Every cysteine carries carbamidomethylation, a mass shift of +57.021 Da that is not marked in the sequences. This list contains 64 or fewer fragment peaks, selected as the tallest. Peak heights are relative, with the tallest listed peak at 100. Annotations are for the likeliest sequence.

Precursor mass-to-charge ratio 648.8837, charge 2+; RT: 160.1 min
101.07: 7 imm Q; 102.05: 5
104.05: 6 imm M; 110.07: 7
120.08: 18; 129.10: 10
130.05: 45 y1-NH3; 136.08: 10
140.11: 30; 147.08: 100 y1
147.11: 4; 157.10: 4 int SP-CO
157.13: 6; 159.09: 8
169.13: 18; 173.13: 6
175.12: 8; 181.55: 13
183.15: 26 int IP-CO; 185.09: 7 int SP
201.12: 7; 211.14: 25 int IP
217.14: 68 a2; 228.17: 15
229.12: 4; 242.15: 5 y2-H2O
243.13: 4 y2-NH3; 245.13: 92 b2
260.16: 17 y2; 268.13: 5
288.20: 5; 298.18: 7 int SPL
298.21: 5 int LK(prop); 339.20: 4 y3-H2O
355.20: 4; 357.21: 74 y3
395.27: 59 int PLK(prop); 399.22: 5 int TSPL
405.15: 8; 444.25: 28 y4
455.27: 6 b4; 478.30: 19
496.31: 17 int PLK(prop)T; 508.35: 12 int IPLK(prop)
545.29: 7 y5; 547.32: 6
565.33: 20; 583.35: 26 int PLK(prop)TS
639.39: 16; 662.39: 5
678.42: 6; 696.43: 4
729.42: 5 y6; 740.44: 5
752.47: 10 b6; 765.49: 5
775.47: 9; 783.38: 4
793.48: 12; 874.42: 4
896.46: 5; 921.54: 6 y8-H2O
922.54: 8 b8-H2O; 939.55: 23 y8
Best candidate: IMIPLK(prop)TSPLQ
Match confidence: 90%
Modified residues: propionylation on K6; Elemental formula: C60H105N13O16S; Monoisotopic mass: 1295.7523 Da; Matched intensity: 69%; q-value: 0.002; Protein: Protein NipSnap homolog 2 (NIPSNAP2, O75323); Location: 276-286; Protein's organism: Homo sapiens; Order not shown by the fragments: I1-M2

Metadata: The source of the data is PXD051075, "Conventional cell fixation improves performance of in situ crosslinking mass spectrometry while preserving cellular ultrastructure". Organisms in this study: Escherichia coli and Homo sapiens. Experimental condition: strain: A549; material: cells; treatment: no fixation; dose: 1 mM labeling reagent; time: 30 min labeling; medium: Ham's F-12K with 10% FBS. Proteins were cut into peptides with trypsin. The peptide ions were fragmented by HCD; the mass spectrometer was Orbitrap Eclipse.